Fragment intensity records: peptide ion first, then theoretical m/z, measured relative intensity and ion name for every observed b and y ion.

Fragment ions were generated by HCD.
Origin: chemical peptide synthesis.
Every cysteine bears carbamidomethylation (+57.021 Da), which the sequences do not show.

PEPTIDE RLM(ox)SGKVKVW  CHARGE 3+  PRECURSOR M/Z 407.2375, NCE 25
205.097	64	y1
209.118	10	b3^2
252.634	2	b4^2
266.168	2	y4^2
270.192	6	b2
304.166	12	y2
330.216	8	y5^2
358.726	5	y6^2
394.726	10	b7^2
417.228	10	b3
432.261	9	y3
458.773	52	b8^2
504.260	5	b4
508.308	100	b9^2
531.329	23	y4
561.281	20	b5
659.424	6	y5
689.376	6	b6
716.445	1	y6
788.445	12	b7
803.477	3	y7

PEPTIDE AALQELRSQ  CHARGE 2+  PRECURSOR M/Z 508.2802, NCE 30
143.081	24	b2
147.076	50	y1
234.108	12	y2
256.166	15	b3
380.701	10	y6^2
384.224	4	b4
390.210	19	y3
437.243	21	y7^2
503.294	43	y4
513.267	3	b5
632.336	100	y5
760.395	81	y6
782.452	7	b7
869.484	6	b8
873.479	23	y7
944.516	4	y8

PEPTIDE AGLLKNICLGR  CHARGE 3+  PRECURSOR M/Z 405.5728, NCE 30
129.066	13	b2
175.119	10	y1
232.140	20	y2
242.150	10	b3
253.131	2	y4^2
345.224	39	y3
355.234	3	b4
430.742	55	y7^2
483.329	2	b5
487.284	32	y8^2
505.255	52	y4
543.826	5	y9^2
572.337	31	y10^2
597.372	13	b6
618.339	30	y5
710.456	5	b7
732.382	100	y6
860.477	23	y7
973.561	5	y8

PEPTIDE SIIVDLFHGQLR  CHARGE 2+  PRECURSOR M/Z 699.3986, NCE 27
175.119	11	y1
201.123	51	b2
288.203	5	y2
314.207	64	b3
379.209	1	y6^2
413.276	13	b4
416.262	5	y3
435.751	8	y7^2
473.283	45	y4
493.264	19	y8^2
528.303	19	b5
542.799	48	y9^2
599.341	100	y10^2
610.342	57	y5
641.387	9	b6
655.883	5	y11^2
757.410	54	y6
788.455	5	b7
870.494	28	y7
925.514	11	b8
982.536	2	b9
985.521	64	y8
1084.590	54	y9
1110.594	4	b10
1197.674	19	y10
1223.678	5	b11

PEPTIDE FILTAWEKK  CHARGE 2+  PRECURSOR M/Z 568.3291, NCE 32
147.113	5	y1
261.160	48	b2
275.208	16	y2
374.244	4	b3
381.711	2	y6^2
404.250	6	y3
438.253	12	y7^2
475.292	2	b4
494.795	4	y8^2
590.330	12	y4
661.367	18	y5
762.414	46	y6
875.499	100	y7
988.583	6	y8

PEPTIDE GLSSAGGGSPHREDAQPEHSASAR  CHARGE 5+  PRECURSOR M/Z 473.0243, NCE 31
171.113	40	b2
175.119	8	y1
246.156	1	y2
258.145	7	b3
314.662	36	y6^2
333.188	6	y3
379.183	2	y7^2
404.225	17	y4
427.709	76	y8^2
454.715	3	b11^2
473.235	7	b6
485.231	3	y13^3
491.257	57	y5
491.739	9	y9^2
527.257	13	y10^2
530.917	7	y14^3
563.268	42	y15^3
584.771	1	y11^2
592.279	8	y16^3
611.286	18	y17^3
624.286	4	b19^3
628.316	44	y6
630.293	31	y18^3
649.292	100	y12^2
672.979	35	y20^3
674.310	4	b9
701.990	3	y21^3
705.986	1	b22^3
727.343	2	y13^2
757.359	11	y7
795.872	4	y14^2
844.398	18	y15^2
854.411	70	y8
887.914	1	y16^2
908.422	1	b11
916.425	1	y17^2
944.936	1	y18^2
973.447	3	y19^2
982.470	1	y9
1053.507	4	y10